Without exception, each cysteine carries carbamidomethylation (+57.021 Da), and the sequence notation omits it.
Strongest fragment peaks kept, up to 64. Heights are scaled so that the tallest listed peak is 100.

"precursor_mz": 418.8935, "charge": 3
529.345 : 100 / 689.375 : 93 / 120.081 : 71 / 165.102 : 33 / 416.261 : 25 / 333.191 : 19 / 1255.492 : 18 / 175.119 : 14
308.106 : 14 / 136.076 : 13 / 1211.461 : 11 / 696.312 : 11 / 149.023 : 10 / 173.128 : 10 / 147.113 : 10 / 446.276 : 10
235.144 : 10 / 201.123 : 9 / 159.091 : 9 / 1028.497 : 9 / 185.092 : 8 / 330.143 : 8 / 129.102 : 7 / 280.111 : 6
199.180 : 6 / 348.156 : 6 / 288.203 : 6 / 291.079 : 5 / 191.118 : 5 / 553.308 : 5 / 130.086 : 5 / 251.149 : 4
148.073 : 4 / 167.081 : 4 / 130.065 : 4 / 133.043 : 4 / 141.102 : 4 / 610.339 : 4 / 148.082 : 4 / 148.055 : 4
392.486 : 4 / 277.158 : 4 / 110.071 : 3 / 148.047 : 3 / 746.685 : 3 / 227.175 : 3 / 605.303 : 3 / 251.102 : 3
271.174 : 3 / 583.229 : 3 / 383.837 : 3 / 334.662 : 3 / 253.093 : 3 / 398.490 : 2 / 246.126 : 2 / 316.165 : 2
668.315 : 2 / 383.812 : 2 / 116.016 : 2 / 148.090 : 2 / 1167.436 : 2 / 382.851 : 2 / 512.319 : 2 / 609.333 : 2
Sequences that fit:
1. LIHDGCLLWK, 90%
Intensity explained: 15%; Source protein: Rho guanine nucleotide exchange factor 2 (ARHGEF2, Q92974); Residues: 473-482; Species: Homo sapiens; Precursor neutral mass: 1253.659 Da; Order not fixed by the main ion series: H3-C6
Identified fragments: 333.191 = y2, 696.312 = b6, 147.113 = y1, 446.276 = y3, 159.091 = imm(W), 1028.497 = y8, 129.102 = y1-18, 199.180 = a2, 130.086 = y1-17, 133.043 = imm(C(cam)), 110.071 = imm(H), 227.175 = b2, 316.165 = y2-17, 668.315 = a6

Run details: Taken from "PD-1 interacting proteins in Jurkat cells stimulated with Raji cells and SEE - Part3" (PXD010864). Sampled organism(s): Homo sapiens. Enzyme: trypsin. Spectrometer: Orbitrap Fusion Lumos. The peak lists were processed by MaxQuant, which moves fragments of known charge to their 1+ m/z.